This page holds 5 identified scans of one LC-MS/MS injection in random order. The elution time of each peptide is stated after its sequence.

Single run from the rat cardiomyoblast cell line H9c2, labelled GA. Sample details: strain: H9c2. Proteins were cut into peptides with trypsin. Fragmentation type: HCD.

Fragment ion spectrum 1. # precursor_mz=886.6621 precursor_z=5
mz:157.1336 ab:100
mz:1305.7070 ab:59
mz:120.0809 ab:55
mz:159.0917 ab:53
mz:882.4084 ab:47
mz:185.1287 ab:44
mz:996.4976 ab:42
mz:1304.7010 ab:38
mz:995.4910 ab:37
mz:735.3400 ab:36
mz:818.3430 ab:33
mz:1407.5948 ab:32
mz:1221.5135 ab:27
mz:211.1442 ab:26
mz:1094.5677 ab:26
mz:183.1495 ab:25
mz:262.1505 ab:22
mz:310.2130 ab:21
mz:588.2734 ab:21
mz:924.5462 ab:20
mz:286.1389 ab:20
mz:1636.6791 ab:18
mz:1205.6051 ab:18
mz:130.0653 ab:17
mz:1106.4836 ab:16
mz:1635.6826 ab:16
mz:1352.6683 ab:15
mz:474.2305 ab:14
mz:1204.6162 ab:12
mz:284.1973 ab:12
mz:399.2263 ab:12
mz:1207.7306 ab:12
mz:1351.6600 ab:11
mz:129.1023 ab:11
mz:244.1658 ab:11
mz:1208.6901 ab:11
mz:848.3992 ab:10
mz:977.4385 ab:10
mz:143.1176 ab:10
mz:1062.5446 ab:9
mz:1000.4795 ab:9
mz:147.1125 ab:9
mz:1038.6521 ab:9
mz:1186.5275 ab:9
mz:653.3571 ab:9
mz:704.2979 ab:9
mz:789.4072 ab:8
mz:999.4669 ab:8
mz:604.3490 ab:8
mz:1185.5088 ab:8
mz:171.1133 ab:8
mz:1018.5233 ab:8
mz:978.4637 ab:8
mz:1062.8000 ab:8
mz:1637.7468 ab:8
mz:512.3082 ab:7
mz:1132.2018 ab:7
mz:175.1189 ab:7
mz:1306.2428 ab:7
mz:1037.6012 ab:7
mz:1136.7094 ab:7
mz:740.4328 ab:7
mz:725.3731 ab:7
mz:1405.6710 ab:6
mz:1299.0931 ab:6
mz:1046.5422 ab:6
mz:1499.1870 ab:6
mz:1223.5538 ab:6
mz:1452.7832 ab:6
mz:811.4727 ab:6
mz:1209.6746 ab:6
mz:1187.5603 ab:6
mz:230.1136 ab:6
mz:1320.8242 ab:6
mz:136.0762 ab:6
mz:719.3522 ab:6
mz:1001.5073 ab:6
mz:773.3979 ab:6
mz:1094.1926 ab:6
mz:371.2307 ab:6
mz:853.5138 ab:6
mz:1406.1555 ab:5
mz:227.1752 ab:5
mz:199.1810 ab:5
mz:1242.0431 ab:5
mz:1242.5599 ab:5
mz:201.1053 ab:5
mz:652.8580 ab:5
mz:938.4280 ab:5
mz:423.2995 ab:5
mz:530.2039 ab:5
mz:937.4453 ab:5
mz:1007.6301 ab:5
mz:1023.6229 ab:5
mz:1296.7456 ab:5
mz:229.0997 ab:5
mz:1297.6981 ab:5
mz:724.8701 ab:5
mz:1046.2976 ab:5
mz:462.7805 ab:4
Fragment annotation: y1 +K 147.1125 | y6 719.3522 | y7 +E 848.3992 | y8 +E 977.4385 | y9 +E 1106.4836 | y10 +D 1221.5135 | y11 +W 1407.5948 | y11 2+ 704.2979 | y13 +PM 1635.6826 | y13 2+ 818.3430 | y19 2+ 1185.5088 | y20 2+ +L 1242.0431 | y23 2+ +TLI 1405.6710 | y23 3+ 937.4453 | y24 3+ +W 999.4669 | b2 +AI 185.1287 | b3 +V 284.1973 | b4 +D 399.2263 | b8 811.4727 | b9 +L 924.5462 | b9 2+ 462.7805 | b12 +ILG 1207.7306 | b13 +L 1320.8242 | y1-H2O 129.1023 | a2 157.1336 | a4 371.2307 | int PMWD 530.2039 | immonium Y 136.0762 | immonium W 159.0917 | y13 isotope 1636.6791
Match: AIVDGNLKLILGLIWTLILHYSISM[Oxidation]PMWDEEEDEEAKK (prob. 98%)
Further peaks fit a co-eluting peptide: AVDLLNYTQWFPIVIFFNPDSR, charge 3, m/z 885.79; its peaks: b2 171.1133 | y1 175.1189 | y2 262.1505 | b3 286.1389 | y4 474.2305 | b5 512.3082 | y5 588.2734 | y6 735.3400 | y7 882.4084 | y8 995.4910 | b9 1018.5233 | y9 1094.5677 | y11 1304.7010
Eluted at 27.0 min

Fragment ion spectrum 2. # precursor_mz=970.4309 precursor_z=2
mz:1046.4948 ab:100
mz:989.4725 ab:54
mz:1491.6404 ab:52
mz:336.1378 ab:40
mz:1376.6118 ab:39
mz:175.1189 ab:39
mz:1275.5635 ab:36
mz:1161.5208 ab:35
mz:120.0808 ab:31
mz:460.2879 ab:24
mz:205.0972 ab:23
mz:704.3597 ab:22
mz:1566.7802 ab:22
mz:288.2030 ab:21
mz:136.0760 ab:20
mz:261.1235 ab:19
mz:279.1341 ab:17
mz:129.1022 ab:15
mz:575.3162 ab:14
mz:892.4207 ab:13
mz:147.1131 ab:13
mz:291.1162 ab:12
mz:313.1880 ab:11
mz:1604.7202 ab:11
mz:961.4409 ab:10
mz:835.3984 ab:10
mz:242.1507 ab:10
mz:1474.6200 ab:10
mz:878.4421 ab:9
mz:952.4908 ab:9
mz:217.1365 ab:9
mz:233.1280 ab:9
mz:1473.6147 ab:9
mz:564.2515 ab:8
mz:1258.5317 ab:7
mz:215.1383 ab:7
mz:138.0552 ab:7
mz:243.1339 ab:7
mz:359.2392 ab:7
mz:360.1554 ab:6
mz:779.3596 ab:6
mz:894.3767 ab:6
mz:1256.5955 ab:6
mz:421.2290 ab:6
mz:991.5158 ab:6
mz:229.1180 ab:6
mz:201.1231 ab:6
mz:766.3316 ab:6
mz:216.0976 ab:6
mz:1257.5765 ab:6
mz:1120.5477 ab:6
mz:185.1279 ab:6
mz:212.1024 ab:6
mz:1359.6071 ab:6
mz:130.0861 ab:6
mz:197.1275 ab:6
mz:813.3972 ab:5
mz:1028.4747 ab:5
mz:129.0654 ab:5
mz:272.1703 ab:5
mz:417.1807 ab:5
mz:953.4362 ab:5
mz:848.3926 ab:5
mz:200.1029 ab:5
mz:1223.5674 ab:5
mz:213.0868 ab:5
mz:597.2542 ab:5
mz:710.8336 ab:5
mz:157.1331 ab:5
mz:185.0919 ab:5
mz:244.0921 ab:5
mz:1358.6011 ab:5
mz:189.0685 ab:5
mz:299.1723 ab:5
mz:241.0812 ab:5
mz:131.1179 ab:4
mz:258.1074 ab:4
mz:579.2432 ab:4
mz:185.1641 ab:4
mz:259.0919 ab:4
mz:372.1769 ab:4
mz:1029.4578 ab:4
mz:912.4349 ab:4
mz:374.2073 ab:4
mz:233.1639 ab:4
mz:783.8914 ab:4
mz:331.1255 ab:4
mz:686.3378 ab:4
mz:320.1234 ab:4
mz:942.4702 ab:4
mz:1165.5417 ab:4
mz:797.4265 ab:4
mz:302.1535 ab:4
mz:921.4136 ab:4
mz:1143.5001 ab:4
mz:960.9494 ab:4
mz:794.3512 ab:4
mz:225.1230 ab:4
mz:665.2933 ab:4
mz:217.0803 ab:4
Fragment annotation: y1 +R 175.1189 | y2 +L 288.2030 | y3 +A 359.2392 | y4 +T 460.2879 | y5 +D 575.3162 | y6 +E 704.3597 | y7 +M 835.3984 | y8 +G 892.4207 | y9 +P 989.4725 | y10 +G 1046.4948 | y11 +D 1161.5208 | y12 +N 1275.5635 | y13 +T 1376.6118 | y14 +D 1491.6404 | y15 +L 1604.7202 | b2 +FG 205.0972 | b3 +M 336.1378 | b5 +LD 564.2515 | b6 +T 665.2933 | y10-H2O 1028.4747 | y10-NH3 1029.4578 | y11-H2O 1143.5001 | y12-NH3 1258.5317 | y13-H2O 1358.6011 | y14-NH3 1474.6200 | y15-NH3 2+ 794.3512 | int AL-CO 157.1331 | int AL 185.1279 | int GM 189.0685 | int LD-CO 201.1231 | int GPG 212.1024 | int TN 216.0976 | int DT 217.0803 | int LD 229.1180 | int GML 302.1535 | int DTN 331.1255 | int GMLD 417.1807 | immonium F 120.0808 | y13-H2O isotope 1359.6071
Match: FGMLDTNDGPGMEDTALR (prob. 99%)
Eluted at 17.2 min

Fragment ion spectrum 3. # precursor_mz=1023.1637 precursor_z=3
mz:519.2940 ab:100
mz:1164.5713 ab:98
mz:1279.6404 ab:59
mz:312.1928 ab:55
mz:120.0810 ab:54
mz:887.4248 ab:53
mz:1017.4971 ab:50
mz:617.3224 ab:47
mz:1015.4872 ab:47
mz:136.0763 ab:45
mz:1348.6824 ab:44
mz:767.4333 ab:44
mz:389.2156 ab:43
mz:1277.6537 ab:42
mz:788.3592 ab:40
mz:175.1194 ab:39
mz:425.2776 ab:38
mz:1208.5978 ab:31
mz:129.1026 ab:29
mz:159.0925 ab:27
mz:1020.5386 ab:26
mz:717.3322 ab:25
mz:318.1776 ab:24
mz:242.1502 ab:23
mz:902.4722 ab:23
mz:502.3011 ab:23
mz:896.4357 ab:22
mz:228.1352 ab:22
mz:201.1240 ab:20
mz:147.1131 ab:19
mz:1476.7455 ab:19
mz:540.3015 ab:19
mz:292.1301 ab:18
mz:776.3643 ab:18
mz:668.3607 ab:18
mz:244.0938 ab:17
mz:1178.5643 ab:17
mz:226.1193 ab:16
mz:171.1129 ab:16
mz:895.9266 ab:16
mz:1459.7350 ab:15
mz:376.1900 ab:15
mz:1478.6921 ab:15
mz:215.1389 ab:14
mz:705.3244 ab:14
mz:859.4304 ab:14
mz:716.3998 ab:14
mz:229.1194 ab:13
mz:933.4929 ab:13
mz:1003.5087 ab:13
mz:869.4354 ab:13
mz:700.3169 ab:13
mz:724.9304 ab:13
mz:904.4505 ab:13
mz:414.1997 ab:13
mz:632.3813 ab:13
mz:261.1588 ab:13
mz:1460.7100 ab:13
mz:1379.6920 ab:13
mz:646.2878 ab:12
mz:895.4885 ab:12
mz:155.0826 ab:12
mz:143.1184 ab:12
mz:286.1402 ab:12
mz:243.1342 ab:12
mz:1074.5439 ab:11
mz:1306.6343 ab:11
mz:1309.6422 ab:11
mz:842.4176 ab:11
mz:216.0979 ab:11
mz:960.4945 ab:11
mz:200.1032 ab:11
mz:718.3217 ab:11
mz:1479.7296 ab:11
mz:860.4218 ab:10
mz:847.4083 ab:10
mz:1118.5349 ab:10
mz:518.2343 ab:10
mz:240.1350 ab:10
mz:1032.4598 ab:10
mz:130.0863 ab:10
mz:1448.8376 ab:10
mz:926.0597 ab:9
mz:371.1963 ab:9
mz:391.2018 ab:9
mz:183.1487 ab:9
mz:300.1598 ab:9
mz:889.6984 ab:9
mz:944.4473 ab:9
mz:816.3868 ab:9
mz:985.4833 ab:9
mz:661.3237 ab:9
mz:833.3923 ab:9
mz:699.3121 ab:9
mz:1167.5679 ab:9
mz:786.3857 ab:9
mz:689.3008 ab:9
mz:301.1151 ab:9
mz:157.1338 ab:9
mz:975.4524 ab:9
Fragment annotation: y1 +K 147.1131 | y2 +N 261.1588 | y3 +G 318.1776 | y4 +A 389.2156 | y5 +I 502.3011 | y6 +D 617.3224 | y7 +V 716.3998 | y8 +W 902.4722 | y9 +D 1017.4971 | y10 +F 1164.5713 | y11 +I 1277.6537 | y12 +A 1348.6824 | y13 +Q 1476.7455 | b2 +LG 171.1129 | b3 +E 300.1598 | b4 +A 371.1963 | b5 +M[Oxidation] 518.2343 | b6 +Q 646.2878 | b7 +A 717.3322 | b8 +A 788.3592 | b9 +V 887.4248 | b10 +Q 1015.4872 | b11 +Y 1178.5643 | b12 +Q 1306.6343 | y1-H2O 129.1026 | y1-NH3 130.0863 | y13-NH3 1459.7350 | y21-NH3 2+ 1167.5679 | b7-H2O 699.3121 | b9-H2O 869.4354 | a2 143.1184 | a9 859.4304 | int QA 200.1032 | int DI-CO 201.1240 | int QD-CO 216.0979 | int VQ 228.1352 | int DI 229.1194 | int LQ 242.1502 | int QD 244.0938 | int DGL 286.1402 | int QY 292.1301 | int QDG 301.1151 | int IFD 376.1900 | int QDGL 414.1997 | immonium F 120.0810 | immonium Y 136.0763 | immonium W 159.0925
Match: LGEAM[Oxidation]QAAVQYQDGLQAIFDWVDIAGNK (prob. 99%)
Eluted at 24.4 min

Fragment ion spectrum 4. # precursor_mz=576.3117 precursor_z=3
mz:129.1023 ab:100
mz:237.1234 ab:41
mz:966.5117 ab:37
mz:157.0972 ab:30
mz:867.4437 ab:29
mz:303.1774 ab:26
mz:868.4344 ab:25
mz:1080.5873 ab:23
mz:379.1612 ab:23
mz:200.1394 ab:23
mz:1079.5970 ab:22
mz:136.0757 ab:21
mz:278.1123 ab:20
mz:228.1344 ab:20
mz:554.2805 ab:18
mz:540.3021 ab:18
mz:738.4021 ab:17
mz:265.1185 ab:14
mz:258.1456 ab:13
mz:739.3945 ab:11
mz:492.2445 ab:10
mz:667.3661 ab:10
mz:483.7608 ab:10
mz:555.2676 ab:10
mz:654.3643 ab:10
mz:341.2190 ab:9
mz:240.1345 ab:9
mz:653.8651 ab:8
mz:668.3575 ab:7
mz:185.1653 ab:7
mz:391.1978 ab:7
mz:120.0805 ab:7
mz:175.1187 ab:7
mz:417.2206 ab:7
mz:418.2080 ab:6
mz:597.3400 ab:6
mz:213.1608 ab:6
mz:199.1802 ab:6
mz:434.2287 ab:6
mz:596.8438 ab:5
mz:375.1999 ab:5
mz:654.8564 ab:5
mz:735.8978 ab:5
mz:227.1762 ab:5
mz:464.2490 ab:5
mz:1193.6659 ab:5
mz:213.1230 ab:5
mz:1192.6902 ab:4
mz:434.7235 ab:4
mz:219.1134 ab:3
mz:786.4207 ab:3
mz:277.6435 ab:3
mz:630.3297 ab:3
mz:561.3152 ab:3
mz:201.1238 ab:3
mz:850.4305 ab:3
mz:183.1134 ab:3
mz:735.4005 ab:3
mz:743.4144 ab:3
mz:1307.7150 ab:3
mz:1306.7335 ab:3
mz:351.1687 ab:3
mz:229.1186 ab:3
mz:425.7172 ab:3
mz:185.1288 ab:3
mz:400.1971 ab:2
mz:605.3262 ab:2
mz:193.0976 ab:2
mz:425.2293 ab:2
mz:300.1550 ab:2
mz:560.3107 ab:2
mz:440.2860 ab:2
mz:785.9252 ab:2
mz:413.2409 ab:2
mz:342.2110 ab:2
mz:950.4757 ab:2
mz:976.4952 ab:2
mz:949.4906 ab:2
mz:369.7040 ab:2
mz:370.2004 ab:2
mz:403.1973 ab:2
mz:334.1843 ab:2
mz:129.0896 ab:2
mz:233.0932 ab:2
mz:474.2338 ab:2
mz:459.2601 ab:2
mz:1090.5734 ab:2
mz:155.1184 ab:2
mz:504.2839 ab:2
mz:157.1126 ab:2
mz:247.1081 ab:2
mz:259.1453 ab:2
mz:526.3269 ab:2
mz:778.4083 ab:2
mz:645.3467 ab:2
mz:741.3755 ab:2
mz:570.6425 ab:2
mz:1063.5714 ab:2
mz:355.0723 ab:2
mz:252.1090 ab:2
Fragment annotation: y1 +R 175.1187 | y2 +Q 303.1774 | y3 +N 417.2206 | y4 +H 554.2805 | y4 2+ 277.6435 | y5 +L 667.3661 | y5 2+ 334.1843 | y6 +A 738.4021 | y6 2+ 369.7040 | y7 +E 867.4437 | y7 2+ 434.2287 | y8 +V 966.5117 | y8 2+ 483.7608 | y9 +I 1079.5970 | y9 2+ 540.3021 | y10 +I 1192.6902 | y10 2+ 596.8438 | y11 +N 1306.7335 | y11 2+ 653.8651 | y12 2+ +Y 735.4005 | y13 2+ +T 785.9252 | b2 +GV 157.0972 | b3 +T 258.1456 | y3-NH3 400.1971 | y7-NH3 2+ 425.7172 | y8-NH3 949.4906 | y11-NH3 2+ 645.3467 | b3-H2O 240.1345 | b4-H2O 403.1973 | b6-H2O 630.3297 | b7-H2O 743.4144 | a2 129.1023 | parent-NH3 3+ 570.6425 | int VT-H2O 183.1134 | int AL 185.1288 | int IV-CO 185.1653 | int II-CO 199.1802 | int NI-CO 200.1394 | int VT 201.1238 | int IV 213.1608 | int II 227.1762 | int NI 228.1344 | int VE 229.1186 | int TY-CO 237.1234 | int TY-H2O 247.1081 | int HN 252.1090 | int TY 265.1185 | int YN 278.1123 | int VEA 300.1550 | int NII 341.2190 | int TYN 379.1612 | int YNI 391.1978 | int IVEA 413.2409 | int NIIV 440.2860 | int TYNI 492.2445 | int YNII 504.2839 | immonium Y 136.0757 | y10 2+ isotope 597.3400 | y11 2+ isotope 654.3643 | y13 2+ isotope 786.4207
Match: GVTYNIIVEALHNQR (prob. 99%)
Eluted at 16.7 min

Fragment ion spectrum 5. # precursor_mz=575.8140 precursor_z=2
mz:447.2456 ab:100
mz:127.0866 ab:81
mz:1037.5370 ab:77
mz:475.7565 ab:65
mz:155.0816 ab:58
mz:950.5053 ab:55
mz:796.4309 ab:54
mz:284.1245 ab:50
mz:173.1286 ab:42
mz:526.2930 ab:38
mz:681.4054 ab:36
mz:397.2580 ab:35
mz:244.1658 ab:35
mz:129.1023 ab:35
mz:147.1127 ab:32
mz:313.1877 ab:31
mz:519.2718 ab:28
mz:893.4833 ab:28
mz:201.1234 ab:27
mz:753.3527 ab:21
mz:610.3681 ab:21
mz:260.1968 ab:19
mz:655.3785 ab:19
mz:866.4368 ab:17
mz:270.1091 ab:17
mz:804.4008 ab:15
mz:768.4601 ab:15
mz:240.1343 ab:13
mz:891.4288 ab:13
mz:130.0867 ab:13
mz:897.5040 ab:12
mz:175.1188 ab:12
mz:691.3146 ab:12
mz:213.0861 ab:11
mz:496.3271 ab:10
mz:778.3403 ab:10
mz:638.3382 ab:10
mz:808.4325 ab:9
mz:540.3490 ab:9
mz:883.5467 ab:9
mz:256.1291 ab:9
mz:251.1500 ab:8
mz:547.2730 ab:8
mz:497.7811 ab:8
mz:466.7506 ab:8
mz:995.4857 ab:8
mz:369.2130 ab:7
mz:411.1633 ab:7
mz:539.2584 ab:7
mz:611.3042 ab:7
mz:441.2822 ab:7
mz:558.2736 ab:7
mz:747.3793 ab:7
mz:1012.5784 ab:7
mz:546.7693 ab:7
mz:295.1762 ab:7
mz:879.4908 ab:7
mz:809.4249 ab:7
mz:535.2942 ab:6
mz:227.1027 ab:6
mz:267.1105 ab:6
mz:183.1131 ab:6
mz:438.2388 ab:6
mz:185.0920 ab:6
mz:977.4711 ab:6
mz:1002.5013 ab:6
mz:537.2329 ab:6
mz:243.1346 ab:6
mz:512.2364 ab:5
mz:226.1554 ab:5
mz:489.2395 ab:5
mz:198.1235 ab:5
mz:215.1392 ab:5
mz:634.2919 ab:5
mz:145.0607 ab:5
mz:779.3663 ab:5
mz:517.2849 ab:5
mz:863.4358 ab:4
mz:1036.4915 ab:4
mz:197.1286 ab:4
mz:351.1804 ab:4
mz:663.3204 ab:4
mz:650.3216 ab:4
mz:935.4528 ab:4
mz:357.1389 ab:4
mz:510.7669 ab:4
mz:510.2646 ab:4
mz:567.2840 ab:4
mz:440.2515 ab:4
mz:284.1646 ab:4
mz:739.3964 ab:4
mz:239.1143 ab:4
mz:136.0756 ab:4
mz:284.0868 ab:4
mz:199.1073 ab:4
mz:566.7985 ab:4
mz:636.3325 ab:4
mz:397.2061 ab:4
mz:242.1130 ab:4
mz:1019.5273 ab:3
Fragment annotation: y1 +K 147.1127 | y2 +L 260.1968 | y3 +H 397.2580 | y4 +V 496.3271 | y5 +N 610.3681 | y6 +A 681.4054 | y7 +D 796.4309 | y8 +P 893.4833 | y8 2+ 447.2456 | y9 +G 950.5053 | y9 2+ 475.7565 | y10 +S 1037.5370 | y10 2+ 519.2718 | b2 +IS 201.1234 | b9 891.4288 | y1-H2O 129.1023 | y1-NH3 130.0867 | y8-H2O 2+ 438.2388 | y9-H2O 2+ 466.7506 | y10-H2O 1019.5273 | y10-H2O 2+ 510.2646 | b2-H2O 183.1131 | b3-H2O 240.1343 | a2 173.1286 | a9 863.4358 | int GP-CO 127.0866 | int SG 145.0607 | int GP 155.0816 | int PD-CO 185.0920 | int PD 213.0861 | int SGP 242.1130 | int HL 251.1500 | int GPD 270.1091 | int PDA 284.1245 | int NVH 351.1804 | int SGPD 357.1389 | int PDANVH 634.2919 | y10-H2O 2+ isotope 510.7669
Match: ISGPDANVHLK (prob. 99%)
Eluted at 10.2 min